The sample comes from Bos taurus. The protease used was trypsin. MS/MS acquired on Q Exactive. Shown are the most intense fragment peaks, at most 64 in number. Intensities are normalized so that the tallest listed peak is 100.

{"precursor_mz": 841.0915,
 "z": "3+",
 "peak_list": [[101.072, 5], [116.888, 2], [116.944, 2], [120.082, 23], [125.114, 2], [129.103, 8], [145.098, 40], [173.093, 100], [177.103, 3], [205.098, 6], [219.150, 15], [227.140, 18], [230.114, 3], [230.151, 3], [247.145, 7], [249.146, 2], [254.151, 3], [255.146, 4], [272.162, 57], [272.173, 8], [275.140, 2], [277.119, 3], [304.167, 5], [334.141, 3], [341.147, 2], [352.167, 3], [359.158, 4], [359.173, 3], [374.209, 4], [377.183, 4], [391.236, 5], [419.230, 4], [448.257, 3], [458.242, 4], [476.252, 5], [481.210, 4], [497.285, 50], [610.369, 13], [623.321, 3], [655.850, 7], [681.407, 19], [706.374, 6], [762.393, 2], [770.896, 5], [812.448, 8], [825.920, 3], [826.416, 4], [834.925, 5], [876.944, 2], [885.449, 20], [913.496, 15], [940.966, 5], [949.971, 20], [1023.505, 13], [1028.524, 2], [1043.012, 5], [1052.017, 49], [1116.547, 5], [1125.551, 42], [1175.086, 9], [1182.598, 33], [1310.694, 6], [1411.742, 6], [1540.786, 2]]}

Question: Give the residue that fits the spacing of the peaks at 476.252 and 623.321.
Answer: That is a gap of 147.069, so it matches phenylalanine (F) (residue mass 147.068).

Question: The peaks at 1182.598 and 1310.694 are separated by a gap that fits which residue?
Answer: They sit 128.096 apart, and that matches lysine (K) (residue mass 128.095).

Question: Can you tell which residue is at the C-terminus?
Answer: Arginine (R)

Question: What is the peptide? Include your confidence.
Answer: TAVFGFETQETKGPDTMALPQPR (99%)

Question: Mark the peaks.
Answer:
272.173,y2
497.285,y4
249.146,y4^2
610.369,y5
681.407,y6
812.448,y7
913.496,y8
1028.524,y9
1182.598,y11
1310.694,y12
655.850,y12^2
1411.742,y13
706.374,y13^2
1540.786,y14
770.896,y14^2
834.925,y15^2
885.449,y16^2
949.971,y17^2
1023.505,y18^2
1052.017,y19^2
1175.086,y21^2
173.093,b2
272.162,b3
419.230,b4
476.252,b5
623.321,b6
255.146,y2-NH3
825.920,y15-H2O^2
826.416,y15-NH3^2
876.944,y16-NH3^2
940.966,y17-H2O^2
1043.012,y19-H2O^2
254.151,b3-H2O
458.242,b5-H2O
1116.547,b21-H2O^2
145.098,a2
391.236,a4
448.257,a5
177.103,int FG-CO
205.098,int FG
219.150,int VF-CO
230.114,int TQ
230.151,int TK
247.145,int VF
277.119,int FE
304.167,int VFG
334.141,int GFE
341.147,int ETQ-H2O
352.167,int FGF
359.158,int ETQ
481.210,int FGFE
101.072,imm Q
120.082,imm F

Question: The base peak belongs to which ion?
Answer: The identity of the m/z 173.093 peak is b2: the first 2 residues (TA), charge 1+.

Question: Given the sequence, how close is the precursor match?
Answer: The error is +8.2 ppm, given a calculated m/z of 841.0846.

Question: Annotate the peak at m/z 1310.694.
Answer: What appears at m/z 1310.694 is y12, namely the last 12 residues (KGPDTMALPQPR), charge 1+.

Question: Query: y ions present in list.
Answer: y2, y4, y5, y6, y7, y8, y9, y11, y12, y13, y14, y15, y16, y17, y18, y19 and y21.